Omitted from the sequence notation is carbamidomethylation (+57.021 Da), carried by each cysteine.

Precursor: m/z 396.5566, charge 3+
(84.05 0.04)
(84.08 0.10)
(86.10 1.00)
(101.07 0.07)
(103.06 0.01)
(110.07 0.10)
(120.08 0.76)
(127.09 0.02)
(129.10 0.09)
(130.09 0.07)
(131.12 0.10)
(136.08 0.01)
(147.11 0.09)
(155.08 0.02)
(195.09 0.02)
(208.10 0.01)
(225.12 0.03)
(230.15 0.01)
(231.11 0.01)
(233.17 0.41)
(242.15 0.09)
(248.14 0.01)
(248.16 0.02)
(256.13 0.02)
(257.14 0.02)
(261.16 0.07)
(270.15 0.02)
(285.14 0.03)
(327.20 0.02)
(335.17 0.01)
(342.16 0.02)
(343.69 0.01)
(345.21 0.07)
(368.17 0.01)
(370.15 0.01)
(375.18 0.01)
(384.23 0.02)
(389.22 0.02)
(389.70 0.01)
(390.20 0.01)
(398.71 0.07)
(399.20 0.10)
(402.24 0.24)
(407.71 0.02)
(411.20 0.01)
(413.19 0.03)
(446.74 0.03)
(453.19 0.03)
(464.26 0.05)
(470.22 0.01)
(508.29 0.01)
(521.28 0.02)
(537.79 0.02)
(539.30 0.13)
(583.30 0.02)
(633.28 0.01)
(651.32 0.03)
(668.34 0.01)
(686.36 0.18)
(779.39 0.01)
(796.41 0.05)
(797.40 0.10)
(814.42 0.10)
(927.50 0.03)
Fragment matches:
84.05	Imm-Q-NH3
84.08	Imm-K-NH3
86.10	Imm-L/I
101.07	Imm-Q
110.07	Imm-H
120.08	Imm-F
127.09	internal-GP-CO
129.10	y1-H2O
130.09	y1-NH3
147.11	y1
155.08	internal-GP
195.09	internal-HG
230.15	y2-H2O
233.17	a2
242.15	internal-LQ
248.16	y2
256.13	internal-GPT
257.14	internal-FH-CO
261.16	b2
270.15	y5++
285.14	internal-FH
327.20	y3-H2O
342.16	internal-FHG
343.69	y6++
345.21	y3
384.23	y4-H2O
389.22	internal-FLQ
398.71	y7-H2O++
399.20	y7-NH3++
402.24	y4
407.71	y7++
413.19	internal-QFH
464.26	y8++
470.22	internal-QFHG
521.28	b9++
537.79	y9++
539.30	y5
686.36	y6
796.41	y7-H2O
797.40	y7-NH3
814.42	y7
927.50	y8
Proposed peptide: LFLQFHGPTK (prob. 0.99)
Elemental formula: C58H86N14O13 | Theoretical neutral mass: 1186.6499 Da | Precursor error: -1.6 ppm | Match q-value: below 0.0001 | Measured neutral mass: 1186.648 Da

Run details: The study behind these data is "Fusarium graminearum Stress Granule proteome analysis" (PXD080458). Taxonomy: Fusarium graminearum. Experimental condition: extract: stress granule-enriched fraction. Digestion: trypsin. Which instrument? Q Exactive.